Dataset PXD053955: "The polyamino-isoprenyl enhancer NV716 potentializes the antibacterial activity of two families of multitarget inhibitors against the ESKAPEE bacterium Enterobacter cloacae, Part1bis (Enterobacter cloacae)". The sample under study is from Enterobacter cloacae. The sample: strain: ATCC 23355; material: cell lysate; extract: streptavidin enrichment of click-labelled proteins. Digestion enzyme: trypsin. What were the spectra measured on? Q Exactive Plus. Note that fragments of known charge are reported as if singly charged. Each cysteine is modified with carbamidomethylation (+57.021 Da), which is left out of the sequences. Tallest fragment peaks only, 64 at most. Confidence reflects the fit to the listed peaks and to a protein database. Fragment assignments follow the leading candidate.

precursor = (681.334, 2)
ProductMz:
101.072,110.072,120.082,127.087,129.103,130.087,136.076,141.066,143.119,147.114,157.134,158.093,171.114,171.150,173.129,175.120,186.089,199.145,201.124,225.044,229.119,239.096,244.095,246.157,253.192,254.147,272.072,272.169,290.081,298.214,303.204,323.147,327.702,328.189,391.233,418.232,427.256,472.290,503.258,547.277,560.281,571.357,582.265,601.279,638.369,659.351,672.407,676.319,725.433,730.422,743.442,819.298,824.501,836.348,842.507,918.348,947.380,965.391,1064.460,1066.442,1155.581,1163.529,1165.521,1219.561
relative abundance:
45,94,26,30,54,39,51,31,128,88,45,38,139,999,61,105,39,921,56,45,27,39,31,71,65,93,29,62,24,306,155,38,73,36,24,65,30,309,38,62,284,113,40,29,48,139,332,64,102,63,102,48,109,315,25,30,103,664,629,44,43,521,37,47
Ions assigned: y1 +K (147.114), y3 +GV (303.204), y4 +D (418.232), y5 +E (547.277), y6 +E (676.319), y7 +C (836.348), y8 +E (965.391), y9 +V (1064.460), y10 +V (1163.529), y10(2+) (582.265), b2 +VV (199.145), b3 +V (298.214), y1-18 (129.103), y1-17 (130.087), y8-18 (947.380), a2 (171.150), int VE-28 (201.124), int VE (229.119), int EC-18 (272.072), int EC (290.081), int VVE (328.189), int VVVE (427.256)
Match: VVVVECEEDGVK [0.99]
Modified residues: only the fixed ones
Chemical formula: C57H96N14O22S
Calculated monoisotopic mass: 1360.6544 Da
Bond coverage: 9 of 11
Precursor neutral mass: 1360.653 Da